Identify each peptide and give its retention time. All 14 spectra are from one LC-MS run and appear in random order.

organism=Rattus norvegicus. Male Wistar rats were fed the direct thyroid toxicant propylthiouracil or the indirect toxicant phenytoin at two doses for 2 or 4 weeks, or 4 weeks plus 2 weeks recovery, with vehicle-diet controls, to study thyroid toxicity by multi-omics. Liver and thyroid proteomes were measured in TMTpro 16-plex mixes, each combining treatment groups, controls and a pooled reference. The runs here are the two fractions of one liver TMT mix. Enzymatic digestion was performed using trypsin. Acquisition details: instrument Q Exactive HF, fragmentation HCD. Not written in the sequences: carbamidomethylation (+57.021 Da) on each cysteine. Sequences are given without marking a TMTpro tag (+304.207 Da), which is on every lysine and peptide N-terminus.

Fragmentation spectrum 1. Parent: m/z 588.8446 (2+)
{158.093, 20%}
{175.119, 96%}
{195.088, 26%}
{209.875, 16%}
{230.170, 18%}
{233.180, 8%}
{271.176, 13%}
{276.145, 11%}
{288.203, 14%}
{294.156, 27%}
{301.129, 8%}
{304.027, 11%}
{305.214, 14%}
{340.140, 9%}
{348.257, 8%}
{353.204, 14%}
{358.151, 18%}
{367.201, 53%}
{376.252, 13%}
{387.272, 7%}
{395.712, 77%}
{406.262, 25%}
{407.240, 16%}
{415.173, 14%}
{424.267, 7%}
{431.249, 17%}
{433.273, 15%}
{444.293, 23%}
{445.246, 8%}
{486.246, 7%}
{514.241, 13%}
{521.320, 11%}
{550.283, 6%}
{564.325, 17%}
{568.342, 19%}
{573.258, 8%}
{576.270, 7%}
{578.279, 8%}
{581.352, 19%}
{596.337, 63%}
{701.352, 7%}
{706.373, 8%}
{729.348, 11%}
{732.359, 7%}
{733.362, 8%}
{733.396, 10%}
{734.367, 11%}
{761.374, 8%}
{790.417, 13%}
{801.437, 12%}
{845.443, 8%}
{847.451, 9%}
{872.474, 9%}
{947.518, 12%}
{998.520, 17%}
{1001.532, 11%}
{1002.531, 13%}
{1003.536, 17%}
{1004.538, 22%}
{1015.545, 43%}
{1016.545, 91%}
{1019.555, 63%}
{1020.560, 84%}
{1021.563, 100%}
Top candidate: AGYHGVLR [99%]
Ions assigned: y1 175.119, y2 288.203, y3 387.272, y4 444.293, y5 581.352, y7 801.437, b1 376.252, b2 433.273, b3 596.337, b4 733.396, b4 2+ 367.201, b5 790.417, b5 2+ 395.712, b6 2+ 445.246, y1-NH3 158.093, y2-NH3 271.176, y5-NH3 564.325, a1 348.257, a3 568.342, int. HGV 294.156, int. GYH 358.151, int. HGVL 407.240, int. GYHG 415.173, cleaved tag 305.214
tR = 31.5 min

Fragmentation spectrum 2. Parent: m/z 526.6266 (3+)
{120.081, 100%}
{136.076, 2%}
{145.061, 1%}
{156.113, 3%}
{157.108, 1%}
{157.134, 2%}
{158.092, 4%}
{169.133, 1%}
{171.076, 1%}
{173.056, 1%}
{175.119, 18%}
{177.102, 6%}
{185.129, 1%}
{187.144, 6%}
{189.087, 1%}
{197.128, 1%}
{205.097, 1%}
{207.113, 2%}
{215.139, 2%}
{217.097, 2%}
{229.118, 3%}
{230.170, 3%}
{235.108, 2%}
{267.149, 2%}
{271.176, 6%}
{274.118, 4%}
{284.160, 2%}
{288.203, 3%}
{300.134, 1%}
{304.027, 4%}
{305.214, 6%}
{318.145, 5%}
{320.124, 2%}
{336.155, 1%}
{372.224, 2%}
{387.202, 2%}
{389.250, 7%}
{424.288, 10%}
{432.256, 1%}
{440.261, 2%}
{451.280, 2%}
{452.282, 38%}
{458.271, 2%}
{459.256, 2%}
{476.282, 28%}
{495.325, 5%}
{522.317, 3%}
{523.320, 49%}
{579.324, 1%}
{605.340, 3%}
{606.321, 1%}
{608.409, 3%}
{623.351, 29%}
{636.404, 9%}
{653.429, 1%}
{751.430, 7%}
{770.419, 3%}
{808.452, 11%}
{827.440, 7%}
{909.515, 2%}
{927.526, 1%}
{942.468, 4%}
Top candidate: FALDGFFSTIR [99%]
Ions assigned: y1 175.119, y2 288.203, y3 389.250, y4 476.282, y5 623.351, y6 770.419, y7 827.440, y8 942.468, b1 452.282, b2 523.320, b3 636.404, b4 751.430, b5 808.452, y1-H2O 157.108, y1-NH3 158.092, y2-NH3 271.176, y3-NH3 372.224, y4-H2O 458.271, y4-NH3 459.256, y5-H2O 605.340, y5-NH3 606.321, a1 424.288, a2 495.325, a3 608.409, int. DG-CO 145.061, int. AL-CO 157.134, int. ST-H2O 171.076, int. DG 173.056, int. GF-CO 177.102, int. AL 185.129, int. TI-CO 187.144, int. ST 189.087, int. TI-H2O 197.128, int. GF 205.097, int. FS-CO 207.113, int. TI 215.139, int. FS-H2O 217.097, int. LD 229.118, int. FS 235.108, int. FST-H2O 318.145, int. DGF 320.124, int. FST 336.155, immonium F 120.081, cleaved tag 305.214
tR = 109.6 min

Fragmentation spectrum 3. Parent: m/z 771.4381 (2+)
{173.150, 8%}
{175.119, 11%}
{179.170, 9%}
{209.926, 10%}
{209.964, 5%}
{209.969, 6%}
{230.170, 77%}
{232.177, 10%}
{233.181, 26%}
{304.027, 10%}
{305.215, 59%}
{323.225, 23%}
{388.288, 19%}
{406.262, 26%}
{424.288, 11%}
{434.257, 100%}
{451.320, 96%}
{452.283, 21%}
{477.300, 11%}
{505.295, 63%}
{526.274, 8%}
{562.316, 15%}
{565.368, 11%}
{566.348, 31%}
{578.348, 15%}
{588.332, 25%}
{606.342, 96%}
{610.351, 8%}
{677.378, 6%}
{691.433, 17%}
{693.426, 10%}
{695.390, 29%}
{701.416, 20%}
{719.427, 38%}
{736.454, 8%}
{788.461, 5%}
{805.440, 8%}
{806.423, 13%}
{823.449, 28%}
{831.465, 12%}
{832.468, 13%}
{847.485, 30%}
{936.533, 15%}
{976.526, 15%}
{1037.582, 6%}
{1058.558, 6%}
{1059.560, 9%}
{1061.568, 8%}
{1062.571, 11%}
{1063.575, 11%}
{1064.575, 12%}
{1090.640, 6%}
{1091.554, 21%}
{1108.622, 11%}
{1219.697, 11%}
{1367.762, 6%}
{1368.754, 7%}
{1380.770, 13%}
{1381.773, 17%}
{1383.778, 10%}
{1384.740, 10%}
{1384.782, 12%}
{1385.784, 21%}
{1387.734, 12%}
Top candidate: EATIQEDK [99%]
Ions assigned: y1 451.320, y2 566.348, y3 695.390, y4 823.449, y5 936.533, y6 1037.582, y7 1108.622, b1 434.257, b2 505.295, b3 606.342, b4 719.427, b5 847.485, b6 976.526, b7 1091.554, y3-H2O 677.378, y4-H2O 805.440, y4-NH3 806.423, b3-H2O 588.332, b4-H2O 701.416, a1 406.262, a2 477.300, a3 578.348, a4 691.433, cleaved tag 305.215
tR = 46.8 min

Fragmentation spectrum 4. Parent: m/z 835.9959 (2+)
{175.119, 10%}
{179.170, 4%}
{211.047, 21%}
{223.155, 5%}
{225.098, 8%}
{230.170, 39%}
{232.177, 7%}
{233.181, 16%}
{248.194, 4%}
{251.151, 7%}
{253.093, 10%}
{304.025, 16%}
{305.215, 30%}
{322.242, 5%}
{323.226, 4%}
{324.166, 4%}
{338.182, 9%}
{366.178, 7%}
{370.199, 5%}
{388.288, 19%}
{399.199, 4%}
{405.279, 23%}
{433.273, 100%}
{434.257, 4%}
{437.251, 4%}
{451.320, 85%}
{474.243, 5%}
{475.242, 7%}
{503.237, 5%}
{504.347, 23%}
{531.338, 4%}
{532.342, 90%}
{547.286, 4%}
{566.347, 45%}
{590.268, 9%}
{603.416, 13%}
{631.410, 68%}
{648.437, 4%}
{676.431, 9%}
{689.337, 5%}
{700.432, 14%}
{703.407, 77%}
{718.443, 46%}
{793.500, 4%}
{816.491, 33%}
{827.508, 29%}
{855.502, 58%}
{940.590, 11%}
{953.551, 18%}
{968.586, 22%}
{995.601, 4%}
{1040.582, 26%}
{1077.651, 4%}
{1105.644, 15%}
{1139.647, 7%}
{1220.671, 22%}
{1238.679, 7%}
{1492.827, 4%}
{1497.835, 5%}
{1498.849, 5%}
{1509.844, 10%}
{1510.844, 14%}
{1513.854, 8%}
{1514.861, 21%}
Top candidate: QVVSHLHDK [99%]
Ions assigned: y1 451.320, y2 566.347, y3 703.407, y4 816.491, y5 953.551, y6 1040.582, y7 1139.647, b1 433.273, b2 532.342, b3 631.410, b4 718.443, b5 855.502, b6 968.586, b7 1105.644, b8 1220.671, b4-H2O 700.432, a1 405.279, a2 504.347, a3 603.416, a5 827.508, a6 940.590, a7 1077.651, int. HL-CO 223.155, int. SH 225.098, int. HL 251.151, int. HD 253.093, int. VSH 324.166, int. SHL 338.182, int. LHD 366.178, int. VSHL 437.251, int. SHLH 475.242, int. HLHD 503.237, cleaved tag 305.215
tR = 35.8 min

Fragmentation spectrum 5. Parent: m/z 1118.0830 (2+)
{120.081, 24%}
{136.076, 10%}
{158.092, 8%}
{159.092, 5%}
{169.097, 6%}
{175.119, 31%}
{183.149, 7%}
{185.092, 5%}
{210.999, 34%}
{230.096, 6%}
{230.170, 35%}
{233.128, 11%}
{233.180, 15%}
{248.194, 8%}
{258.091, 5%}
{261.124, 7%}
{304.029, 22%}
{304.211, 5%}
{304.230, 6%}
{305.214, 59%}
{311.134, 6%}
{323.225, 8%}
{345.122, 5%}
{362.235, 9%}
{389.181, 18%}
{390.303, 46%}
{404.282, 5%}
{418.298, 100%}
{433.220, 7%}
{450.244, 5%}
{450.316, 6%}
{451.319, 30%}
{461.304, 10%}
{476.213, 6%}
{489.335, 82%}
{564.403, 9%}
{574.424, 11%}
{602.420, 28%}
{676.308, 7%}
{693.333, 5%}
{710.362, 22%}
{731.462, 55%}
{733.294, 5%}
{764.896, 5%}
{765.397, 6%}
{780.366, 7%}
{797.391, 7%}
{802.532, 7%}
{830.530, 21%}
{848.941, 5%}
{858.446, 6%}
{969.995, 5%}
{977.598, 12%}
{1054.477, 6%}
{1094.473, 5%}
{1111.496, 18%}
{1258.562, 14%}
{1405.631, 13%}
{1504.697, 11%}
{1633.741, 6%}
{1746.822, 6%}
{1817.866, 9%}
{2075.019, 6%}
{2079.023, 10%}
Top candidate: LAIEVFFGPCSPYQFR [99%]
Ions assigned: y1 175.119, y3 450.244, y5 710.362, y6 797.391, y8 1054.477, y9 1111.496, y10 1258.562, y11 1405.631, y12 1504.697, y13 1633.741, y14 1746.822, y15 1817.866, b1 418.298, b2 489.335, b3 602.420, b4 731.462, b5 830.530, b6 977.598, y1-NH3 158.092, y3-NH3 433.220, y5-NH3 693.333, y6-NH3 780.366, y9-NH3 1094.473, a1 390.303, a3 574.424, a5 802.532, int. SP 185.092, int. PC-CO 230.096, int. PY-CO 233.128, int. PC 258.091, int. PY 261.124, int. PCS 345.122, int. PYQ 389.181, int. SPYQ 476.213, int. PCSPYQ 733.294, immonium F 120.081, immonium Y 136.076, cleaved tag 305.214
tR = 116.0 min

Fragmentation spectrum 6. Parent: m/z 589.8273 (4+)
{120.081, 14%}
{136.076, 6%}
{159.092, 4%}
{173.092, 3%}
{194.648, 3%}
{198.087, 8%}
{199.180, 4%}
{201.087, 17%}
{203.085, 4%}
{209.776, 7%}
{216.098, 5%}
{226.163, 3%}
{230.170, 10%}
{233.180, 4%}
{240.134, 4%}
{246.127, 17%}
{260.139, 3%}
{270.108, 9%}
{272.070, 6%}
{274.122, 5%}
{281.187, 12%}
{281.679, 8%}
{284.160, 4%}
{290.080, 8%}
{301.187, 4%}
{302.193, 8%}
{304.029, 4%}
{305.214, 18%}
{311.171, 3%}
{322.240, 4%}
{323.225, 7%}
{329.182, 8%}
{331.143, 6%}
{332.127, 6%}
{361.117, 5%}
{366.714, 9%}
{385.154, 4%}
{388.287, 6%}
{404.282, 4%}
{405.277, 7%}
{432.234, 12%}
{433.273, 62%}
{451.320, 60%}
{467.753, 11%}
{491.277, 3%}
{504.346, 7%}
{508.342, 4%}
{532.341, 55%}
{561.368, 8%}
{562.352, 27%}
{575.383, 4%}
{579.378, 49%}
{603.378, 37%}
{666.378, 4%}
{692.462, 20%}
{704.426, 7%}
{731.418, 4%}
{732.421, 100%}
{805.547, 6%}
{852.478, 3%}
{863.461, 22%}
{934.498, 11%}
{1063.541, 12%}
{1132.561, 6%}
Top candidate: QVAEMAECIGSALIQK [99%]
Ions assigned: y1 451.320, y1 2+ 226.163, y2 579.378, y3 692.462, y4 805.547, b1 433.273, b2 532.341, b3 603.378, b4 732.421, b5 863.461, b6 934.498, b7 1063.541, y2-H2O 561.368, y2-NH3 562.352, y2-NH3 2+ 281.679, a1 405.277, a2 504.346, a3 575.383, a4 704.426, int. AE-CO 173.092, int. GSA-H2O 198.087, int. AE 201.087, int. MA 203.085, int. GSA 216.098, int. CI-CO 246.127, int. EC-H2O 272.070, int. CI 274.122, int. EC 290.080, int. IGSA 329.182, int. CIG 331.143, int. AEM 332.127, int. AEC 361.117, cleaved tag 305.214
tR = 111.8 min

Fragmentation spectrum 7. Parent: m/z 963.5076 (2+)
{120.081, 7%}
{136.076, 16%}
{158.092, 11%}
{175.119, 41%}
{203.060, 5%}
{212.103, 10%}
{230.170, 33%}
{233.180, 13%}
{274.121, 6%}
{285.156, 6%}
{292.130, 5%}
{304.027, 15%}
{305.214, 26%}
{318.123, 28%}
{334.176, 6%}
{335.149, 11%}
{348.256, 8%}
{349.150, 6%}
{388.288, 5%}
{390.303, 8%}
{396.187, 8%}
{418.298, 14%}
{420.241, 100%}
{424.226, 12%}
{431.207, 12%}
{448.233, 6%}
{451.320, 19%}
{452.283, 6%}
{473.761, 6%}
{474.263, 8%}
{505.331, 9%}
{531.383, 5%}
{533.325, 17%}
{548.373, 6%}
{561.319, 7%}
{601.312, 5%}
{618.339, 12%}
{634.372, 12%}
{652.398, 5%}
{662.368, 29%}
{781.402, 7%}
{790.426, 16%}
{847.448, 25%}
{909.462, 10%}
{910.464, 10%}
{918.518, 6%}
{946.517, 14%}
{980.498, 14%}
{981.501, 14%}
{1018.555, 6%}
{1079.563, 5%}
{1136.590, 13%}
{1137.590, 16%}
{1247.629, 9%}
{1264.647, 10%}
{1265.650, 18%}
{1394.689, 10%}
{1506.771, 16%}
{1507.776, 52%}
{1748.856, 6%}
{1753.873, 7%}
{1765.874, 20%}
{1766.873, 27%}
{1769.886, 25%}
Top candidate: DLEQGVAGAYGLLCR [99%]
Ions assigned: y1 175.119, y2 335.149, y3 448.233, y4 561.319, y5 618.339, y6 781.402, y8 909.462, y9 980.498, y10 1079.563, y11 1136.590, y12 1264.647, y14 1506.771, b1 420.241, b2 533.325, b3 662.368, b4 790.426, b5 847.448, b6 946.517, y1-NH3 158.092, y2-NH3 318.123, y3-NH3 431.207, y5-NH3 601.312, y12-NH3 1247.629, a2 505.331, a3 634.372, a6 918.518, int. LC 274.121, int. QGV 285.156, int. GAY 292.130, int. YGL 334.176, int. GAYG 349.150, immonium Y 136.076, cleaved tag 305.214, y8 isotope 910.464, y9 isotope 981.501, y11 isotope 1137.590
tR = 95.0 min

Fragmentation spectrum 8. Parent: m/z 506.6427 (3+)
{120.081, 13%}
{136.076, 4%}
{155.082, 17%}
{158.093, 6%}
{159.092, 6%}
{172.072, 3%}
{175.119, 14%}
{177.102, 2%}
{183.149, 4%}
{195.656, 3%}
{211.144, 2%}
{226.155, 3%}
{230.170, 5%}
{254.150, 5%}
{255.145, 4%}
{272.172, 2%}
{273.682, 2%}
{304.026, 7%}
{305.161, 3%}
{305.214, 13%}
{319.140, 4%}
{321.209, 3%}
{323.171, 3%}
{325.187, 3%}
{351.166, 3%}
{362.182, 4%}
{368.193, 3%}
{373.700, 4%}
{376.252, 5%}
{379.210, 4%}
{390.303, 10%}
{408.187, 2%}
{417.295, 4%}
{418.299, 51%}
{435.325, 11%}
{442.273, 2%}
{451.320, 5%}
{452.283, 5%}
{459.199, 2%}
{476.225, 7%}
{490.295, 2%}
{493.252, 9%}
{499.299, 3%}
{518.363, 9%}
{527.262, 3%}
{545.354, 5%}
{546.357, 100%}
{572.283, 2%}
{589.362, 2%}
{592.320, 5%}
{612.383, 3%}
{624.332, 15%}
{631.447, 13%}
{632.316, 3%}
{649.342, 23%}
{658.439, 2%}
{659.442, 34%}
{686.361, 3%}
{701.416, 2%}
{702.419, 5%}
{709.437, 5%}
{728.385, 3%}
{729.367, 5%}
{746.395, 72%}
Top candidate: LQLIPGVNGFR [99%]
Ions assigned: y1 175.119, y3 379.210, y4 493.252, y5 592.320, y6 649.342, y7 746.395, y7 2+ 373.700, b1 418.299, b2 546.357, b3 659.442, y1-NH3 158.093, y2-NH3 305.161, y3-NH3 362.182, y4-NH3 476.225, y6-NH3 632.316, y7-NH3 729.367, a1 390.303, a2 518.363, a3 631.447, int. PG 155.082, int. NG 172.072, int. IP-CO 183.149, int. IP 211.144, int. PGV 254.150, int. NGF 319.140, int. PGVN 368.193, int. PGVNGF 572.283, immonium F 120.081, cleaved tag 305.214
tR = 92.4 min

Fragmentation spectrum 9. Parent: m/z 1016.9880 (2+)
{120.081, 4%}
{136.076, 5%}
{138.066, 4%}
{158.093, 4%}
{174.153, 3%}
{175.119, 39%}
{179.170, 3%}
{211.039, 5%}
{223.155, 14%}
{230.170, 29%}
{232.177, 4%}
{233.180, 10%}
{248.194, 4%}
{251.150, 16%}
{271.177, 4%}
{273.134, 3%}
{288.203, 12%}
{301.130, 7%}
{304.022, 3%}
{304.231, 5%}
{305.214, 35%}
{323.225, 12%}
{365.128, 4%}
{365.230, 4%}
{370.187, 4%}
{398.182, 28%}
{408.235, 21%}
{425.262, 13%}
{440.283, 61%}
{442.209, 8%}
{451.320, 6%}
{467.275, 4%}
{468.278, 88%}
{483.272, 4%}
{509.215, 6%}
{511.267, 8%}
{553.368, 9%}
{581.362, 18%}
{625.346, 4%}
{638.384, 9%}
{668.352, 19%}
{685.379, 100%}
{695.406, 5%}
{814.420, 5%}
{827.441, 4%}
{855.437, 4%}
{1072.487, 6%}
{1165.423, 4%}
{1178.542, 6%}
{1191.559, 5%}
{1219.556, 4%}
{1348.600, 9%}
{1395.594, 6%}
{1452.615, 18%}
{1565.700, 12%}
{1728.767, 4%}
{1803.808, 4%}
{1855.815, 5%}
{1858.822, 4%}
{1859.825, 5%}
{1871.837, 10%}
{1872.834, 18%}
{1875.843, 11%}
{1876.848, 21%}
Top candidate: YIGGCCGFEPYHIR [99%]
Ions assigned: y1 175.119, y2 288.203, y3 425.262, y5 685.379, y6 814.420, y9 1178.542, y11 1395.594, y12 1452.615, y13 1565.700, b1 468.278, b2 581.362, b3 638.384, b4 695.406, b5 855.437, b7 1072.487, b8 1219.556, b9 1348.600, y1-NH3 158.093, y2-NH3 271.177, y3-NH3 408.235, y5-NH3 668.352, a1 440.283, a2 553.368, a5 827.441, a8 1191.559, int. HI-CO 223.155, int. HI 251.150, int. YH-CO 273.134, int. YH 301.130, int. CGF 365.128, int. PYH 398.182, int. PYHI 511.267, immonium F 120.081, immonium Y 136.076, cleaved tag 305.214
tR = 67.8 min

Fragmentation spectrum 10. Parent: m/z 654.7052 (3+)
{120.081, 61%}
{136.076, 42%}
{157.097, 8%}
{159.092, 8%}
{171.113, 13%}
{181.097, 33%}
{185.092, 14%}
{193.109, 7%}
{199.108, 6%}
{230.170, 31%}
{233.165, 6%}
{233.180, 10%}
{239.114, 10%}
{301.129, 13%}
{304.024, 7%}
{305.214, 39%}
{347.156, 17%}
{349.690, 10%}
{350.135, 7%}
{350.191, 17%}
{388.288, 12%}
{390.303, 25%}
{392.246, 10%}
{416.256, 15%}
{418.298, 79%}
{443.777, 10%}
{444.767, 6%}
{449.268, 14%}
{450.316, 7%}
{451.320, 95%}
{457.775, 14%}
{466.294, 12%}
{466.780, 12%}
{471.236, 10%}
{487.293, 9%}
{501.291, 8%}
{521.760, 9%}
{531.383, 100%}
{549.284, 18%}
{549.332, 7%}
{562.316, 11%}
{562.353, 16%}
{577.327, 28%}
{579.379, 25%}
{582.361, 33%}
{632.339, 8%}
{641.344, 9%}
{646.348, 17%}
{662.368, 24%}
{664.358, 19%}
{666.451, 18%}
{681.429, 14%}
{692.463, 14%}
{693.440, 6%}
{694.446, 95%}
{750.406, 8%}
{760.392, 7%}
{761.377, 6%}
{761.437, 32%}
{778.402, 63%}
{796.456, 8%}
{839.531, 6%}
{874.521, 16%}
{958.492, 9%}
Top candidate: IIYHTSFDVMK [99%]
Ions assigned: y1 451.320, y2 582.361, y3 681.429, y4 796.456, b1 418.298, b2 531.383, b3 694.446, b4 2+ 416.256, b5 2+ 466.780, b8 2+ 641.344, b5-H2O 2+ 457.775, b6-H2O 2+ 501.291, b8-H2O 2+ 632.339, a1 390.303, a3 666.451, int. HT 239.114, int. YH 301.129, int. SFD 350.135, immonium F 120.081, immonium Y 136.076, cleaved tag 305.214
Likely co-fragmented peptide: SGQSNPTFFLQK, 3+, precursor 654.70. Ions: b2 449.268, b3 577.327, y2 579.379, b4 664.358, y3 692.463, b5 778.402, y4 839.531
tR = 78.0 min

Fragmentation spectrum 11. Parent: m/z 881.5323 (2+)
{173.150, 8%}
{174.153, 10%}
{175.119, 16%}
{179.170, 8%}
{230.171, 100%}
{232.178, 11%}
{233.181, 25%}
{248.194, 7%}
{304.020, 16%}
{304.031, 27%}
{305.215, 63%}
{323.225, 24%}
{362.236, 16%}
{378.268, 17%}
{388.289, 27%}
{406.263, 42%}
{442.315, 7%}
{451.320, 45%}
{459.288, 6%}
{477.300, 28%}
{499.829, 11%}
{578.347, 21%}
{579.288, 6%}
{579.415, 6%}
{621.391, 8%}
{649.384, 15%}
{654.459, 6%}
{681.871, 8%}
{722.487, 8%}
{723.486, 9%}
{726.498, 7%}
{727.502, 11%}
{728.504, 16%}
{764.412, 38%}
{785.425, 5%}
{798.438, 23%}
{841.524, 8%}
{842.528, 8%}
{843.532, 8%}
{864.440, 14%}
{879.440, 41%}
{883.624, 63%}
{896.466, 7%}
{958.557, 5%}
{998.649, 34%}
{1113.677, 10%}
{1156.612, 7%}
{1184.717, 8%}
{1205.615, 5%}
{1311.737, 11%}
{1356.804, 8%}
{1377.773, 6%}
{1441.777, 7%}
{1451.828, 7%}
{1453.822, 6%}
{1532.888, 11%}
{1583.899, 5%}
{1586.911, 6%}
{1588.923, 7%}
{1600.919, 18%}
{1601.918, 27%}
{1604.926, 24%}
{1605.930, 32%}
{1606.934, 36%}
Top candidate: TATADDKK [99%]
Ions assigned: y1 451.320, y2 883.624, y3 998.649, y4 1113.677, y5 1184.717, y7 1356.804, b1 406.263, b2 477.300, b3 578.347, b4 649.384, b5 764.412, b6 879.440, b7 1311.737, b2-H2O 459.288, a1 378.268, a4 621.391, cleaved tag 305.215
tR = 35.0 min

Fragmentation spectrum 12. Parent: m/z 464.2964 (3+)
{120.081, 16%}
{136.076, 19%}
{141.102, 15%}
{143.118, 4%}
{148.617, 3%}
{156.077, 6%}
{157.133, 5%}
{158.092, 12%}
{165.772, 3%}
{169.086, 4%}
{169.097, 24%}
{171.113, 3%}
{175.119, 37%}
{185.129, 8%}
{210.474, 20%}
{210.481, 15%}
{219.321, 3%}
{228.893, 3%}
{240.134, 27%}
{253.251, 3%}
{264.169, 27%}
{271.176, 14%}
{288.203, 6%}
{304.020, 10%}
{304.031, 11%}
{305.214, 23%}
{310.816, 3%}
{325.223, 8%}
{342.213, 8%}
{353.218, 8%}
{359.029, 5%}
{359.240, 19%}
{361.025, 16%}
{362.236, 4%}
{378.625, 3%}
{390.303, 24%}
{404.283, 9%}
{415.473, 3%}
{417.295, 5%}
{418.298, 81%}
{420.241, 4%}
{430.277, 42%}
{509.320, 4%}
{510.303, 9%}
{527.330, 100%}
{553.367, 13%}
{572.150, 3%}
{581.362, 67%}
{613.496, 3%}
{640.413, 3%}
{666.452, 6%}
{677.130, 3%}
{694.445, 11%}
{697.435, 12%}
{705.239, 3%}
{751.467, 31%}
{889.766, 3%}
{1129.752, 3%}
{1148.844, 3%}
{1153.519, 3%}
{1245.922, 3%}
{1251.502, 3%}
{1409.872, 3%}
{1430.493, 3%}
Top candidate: LYLGLPAALR [85%]; or IYLGLPAALR [15%]
Ions assigned under the best match: y1 175.119, y2 288.203, y3 359.240, y4 430.277, y5 527.330, y5 2+ 264.169, y6 640.413, y7 697.435, b1 418.298, b2 581.362, b3 694.445, b4 751.467, y1-NH3 158.092, y2-NH3 271.176, y3-NH3 342.213, y5-NH3 510.303, a1 390.303, a2 553.367, a3 666.452, int. PA-CO 141.102, int. LG-CO 143.118, int. AL-CO 157.133, int. PA 169.097, int. LG 171.113, int. AL 185.129, int. PAA 240.134, int. LPAA 353.218, immonium Y 136.076, cleaved tag 305.214
tR = 95.6 min

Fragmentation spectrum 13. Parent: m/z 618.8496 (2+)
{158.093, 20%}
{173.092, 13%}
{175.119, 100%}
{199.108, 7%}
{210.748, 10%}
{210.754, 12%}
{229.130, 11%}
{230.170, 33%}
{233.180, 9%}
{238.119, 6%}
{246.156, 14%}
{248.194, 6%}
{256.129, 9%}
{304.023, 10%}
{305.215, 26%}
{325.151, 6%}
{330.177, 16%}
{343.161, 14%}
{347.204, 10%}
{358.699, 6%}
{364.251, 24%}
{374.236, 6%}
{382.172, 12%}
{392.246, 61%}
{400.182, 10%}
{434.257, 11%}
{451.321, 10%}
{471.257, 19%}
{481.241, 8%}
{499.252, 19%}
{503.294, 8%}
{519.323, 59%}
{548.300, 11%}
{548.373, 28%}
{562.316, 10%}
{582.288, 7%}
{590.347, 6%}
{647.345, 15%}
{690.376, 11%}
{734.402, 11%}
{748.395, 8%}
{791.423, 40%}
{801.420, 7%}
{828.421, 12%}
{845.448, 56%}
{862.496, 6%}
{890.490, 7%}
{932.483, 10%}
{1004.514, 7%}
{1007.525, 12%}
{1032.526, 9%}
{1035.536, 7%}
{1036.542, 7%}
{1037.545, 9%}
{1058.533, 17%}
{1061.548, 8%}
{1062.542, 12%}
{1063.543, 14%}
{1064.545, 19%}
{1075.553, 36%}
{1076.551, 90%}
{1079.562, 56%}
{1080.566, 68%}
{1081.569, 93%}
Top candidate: SPTGSGVTAR [99%]
Ions assigned: y1 175.119, y2 246.156, y3 347.204, y5 503.294, y7 647.345, y8 748.395, y9 845.448, b1 392.246, b3 590.347, b5 734.402, b6 791.423, b7 890.490, y1-NH3 158.093, y2-NH3 229.130, y3-NH3 330.177, y9-NH3 828.421, a1 364.251, a7 862.496, int. PTG-H2O 238.119, int. PTG 256.129, int. PTGS 343.161, int. PTGSG 400.182, int. PTGSGV 499.252, cleaved tag 305.215
tR = 27.3 min

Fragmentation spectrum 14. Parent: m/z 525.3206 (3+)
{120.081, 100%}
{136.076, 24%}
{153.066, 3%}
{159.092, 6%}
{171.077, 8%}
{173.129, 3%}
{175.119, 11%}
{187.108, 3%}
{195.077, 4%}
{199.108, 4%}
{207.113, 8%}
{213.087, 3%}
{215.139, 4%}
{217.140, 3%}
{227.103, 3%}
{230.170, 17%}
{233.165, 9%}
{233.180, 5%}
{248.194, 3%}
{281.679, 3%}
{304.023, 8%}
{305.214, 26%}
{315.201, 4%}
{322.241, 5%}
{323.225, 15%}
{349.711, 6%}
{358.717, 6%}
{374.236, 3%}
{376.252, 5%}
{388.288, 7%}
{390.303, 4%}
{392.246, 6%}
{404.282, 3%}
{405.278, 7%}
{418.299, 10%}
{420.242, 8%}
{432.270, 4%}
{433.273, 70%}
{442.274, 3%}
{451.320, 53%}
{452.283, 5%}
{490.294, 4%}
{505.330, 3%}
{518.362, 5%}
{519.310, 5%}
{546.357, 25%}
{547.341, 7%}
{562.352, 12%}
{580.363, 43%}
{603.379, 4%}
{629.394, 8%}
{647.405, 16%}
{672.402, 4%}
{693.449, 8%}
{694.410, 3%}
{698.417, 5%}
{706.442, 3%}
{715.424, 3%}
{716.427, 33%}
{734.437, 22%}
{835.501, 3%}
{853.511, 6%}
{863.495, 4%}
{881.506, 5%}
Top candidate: QLTSFIEK [99%]
Ions assigned: y1 451.320, y2 580.363, y3 693.449, b1 433.273, b2 546.357, b3 647.405, b4 734.437, b5 881.506, y2-H2O 562.352, y2-H2O 2+ 281.679, b3-H2O 629.394, b4-H2O 716.427, b5-H2O 863.495, a1 405.278, a2 518.362, a4 706.442, a5 853.511, int. LT 215.139, immonium F 120.081, cleaved tag 305.214
tR = 79.3 min